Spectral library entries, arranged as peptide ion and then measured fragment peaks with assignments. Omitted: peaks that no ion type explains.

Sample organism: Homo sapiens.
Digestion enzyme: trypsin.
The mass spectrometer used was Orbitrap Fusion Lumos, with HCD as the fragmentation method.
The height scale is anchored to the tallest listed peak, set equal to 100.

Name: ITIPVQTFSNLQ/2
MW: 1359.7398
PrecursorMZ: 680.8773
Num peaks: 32
120.08 11 immonium F
130.05 36 y1-NH3
147.08 100 y1
187.14 7 a2
197.13 33 b2-H2O
202.08 6 internal-SN
215.14 24 b2
260.16 37 y2
310.21 41 b3-H2O
315.16 7 internal-SNL
325.19 34 internal-PVQ
349.15 7 internal-FSN
426.23 13 internal-PVQT
438.27 7 internal-IPVQ
461.23 11 y4
573.30 13 internal-PVQTF
591.27 5 y5-NH3
608.30 12 y5
634.39 10 b6-H2O
652.40 5 b6
660.33 7 internal-PVQTFS
691.34 6 y6-H2O
692.33 5 y6-NH3
709.35 8 y6
735.44 6 b7-H2O
882.50 5 b8-H2O
969.53 5 b9-H2O
1015.51 23 y9-H2O
1033.53 31 y9
1083.58 22 b10-H2O
1101.59 12 b10
1214.67 10 b11
Conf.: very strong